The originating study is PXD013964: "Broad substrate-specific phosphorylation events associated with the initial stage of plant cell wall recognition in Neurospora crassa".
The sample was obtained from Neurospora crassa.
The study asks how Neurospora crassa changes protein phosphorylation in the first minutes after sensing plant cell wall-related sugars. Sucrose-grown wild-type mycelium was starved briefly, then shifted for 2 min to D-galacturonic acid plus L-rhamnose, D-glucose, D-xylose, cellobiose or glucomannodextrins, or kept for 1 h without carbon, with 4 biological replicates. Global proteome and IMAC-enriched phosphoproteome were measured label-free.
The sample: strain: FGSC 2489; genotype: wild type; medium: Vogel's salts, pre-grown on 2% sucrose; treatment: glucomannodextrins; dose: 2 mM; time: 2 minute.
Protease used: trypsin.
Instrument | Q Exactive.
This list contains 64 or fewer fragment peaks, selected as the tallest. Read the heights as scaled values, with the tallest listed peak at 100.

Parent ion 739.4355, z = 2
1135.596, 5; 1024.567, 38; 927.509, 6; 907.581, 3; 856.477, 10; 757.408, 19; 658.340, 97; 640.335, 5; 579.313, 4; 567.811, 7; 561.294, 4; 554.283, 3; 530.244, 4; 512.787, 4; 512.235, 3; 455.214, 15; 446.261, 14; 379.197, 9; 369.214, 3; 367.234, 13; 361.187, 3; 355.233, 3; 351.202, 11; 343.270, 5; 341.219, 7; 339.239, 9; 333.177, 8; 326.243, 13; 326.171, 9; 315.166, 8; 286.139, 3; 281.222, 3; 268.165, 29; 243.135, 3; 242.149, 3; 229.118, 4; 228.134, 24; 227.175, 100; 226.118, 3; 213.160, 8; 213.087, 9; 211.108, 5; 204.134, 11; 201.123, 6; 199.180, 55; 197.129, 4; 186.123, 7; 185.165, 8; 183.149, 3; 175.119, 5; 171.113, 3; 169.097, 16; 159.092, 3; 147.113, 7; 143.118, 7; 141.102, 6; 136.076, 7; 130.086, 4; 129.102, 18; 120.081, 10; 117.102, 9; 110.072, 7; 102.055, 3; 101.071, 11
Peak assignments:
147.11,y(1)
204.13,y(2)
333.18,y(3)
446.26,y(4)
658.34,y(6)
757.41,y(7)
856.48,y(8)
927.51,y(9)
1024.57,y(10)
512.79,y(10) 2+
227.18,b(2)
326.24,b(3)
129.10,y(1)-H2O
130.09,y(1)-NH3
186.12,y(2)-H2O
315.17,y(3)-H2O
640.34,y(6)-H2O
1135.60,y(11)-NH3
567.81,y(11)-H2O 2+
199.18,a(2)
141.10,int PA-CO
143.12,int AV-CO
169.10,int PA
171.11,int AV
185.17,int LV-CO
197.13,int VP
201.12,int DI-CO
213.09,int PD
213.16,int LV
226.12,int QP
228.13,int VQ
229.12,int DI
243.14,int IE
268.17,int PAV
326.17,int PDI
341.22,int LVQ
367.23,int PAVV
455.21,int PDIE
512.24,int PDIEG
579.31,int PAVVPD
101.07,Q immonium
102.06,E immonium
Likeliest peptide: ILVQPAVVPDIEGK
Chance of being right: 99%
Theoretical neutral mass: 1476.8552 Da
Precursor error: +0.9 ppm
Bond coverage: 11 of 13
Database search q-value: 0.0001
From protein: RCC1-like domain-containing protein (NCU05513, Q7S6S6)